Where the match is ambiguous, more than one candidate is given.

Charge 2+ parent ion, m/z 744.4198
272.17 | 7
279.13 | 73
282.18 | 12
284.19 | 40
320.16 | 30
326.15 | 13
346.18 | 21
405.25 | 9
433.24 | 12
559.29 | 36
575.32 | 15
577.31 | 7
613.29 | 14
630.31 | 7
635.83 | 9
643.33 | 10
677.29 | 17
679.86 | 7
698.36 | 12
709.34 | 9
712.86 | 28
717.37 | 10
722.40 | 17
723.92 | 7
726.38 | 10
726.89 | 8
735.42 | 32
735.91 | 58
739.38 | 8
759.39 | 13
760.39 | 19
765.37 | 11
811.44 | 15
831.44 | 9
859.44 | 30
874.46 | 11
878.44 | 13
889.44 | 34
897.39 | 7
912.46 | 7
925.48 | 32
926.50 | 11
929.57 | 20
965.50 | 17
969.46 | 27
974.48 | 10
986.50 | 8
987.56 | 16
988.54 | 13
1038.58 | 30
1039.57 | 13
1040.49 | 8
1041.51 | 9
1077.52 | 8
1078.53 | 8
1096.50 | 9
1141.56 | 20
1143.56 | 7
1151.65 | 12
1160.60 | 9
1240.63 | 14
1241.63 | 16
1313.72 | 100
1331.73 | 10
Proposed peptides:
  YGVILNLRPTADR	90%
Elemental formula: C66H110N20O19
Error: -0.4 ppm
Backbone bonds with an ion: 4 of 12
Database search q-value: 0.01
Residues the ladder does not order: Y1-V3, L5-R8, P9-D12
What each peak is:
y5: 559.29
b3: 320.16
b4: 433.24
b12: 1313.72
y6-NH3: 698.36
y7-NH3: 811.44
y8-NH3: 925.48
y9-NH3: 1038.58
y10-NH3: 1151.65
a4: 405.25
p-H2O^2: 735.42
p-NH3^2: 735.91

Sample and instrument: Organism: Myxococcus xanthus. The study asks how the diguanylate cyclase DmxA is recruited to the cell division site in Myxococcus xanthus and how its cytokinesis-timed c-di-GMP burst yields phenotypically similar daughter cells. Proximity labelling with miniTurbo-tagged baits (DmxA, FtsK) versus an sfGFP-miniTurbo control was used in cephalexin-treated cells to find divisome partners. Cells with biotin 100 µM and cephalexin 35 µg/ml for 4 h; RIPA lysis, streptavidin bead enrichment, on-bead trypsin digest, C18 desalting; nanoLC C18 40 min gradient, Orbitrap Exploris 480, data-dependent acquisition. Sample details: material: cells; treatment: biotin 100 µM and cephalexin 35 µg/ml; time: 4 h; medium: 1% CTT liquid medium; extract: streptavidin enrichment of biotinylated proteins, on-bead tryptic digest. Peptides were produced with trypsin as the protease. Instrument = Orbitrap Exploris 480; fragmentation = HCD.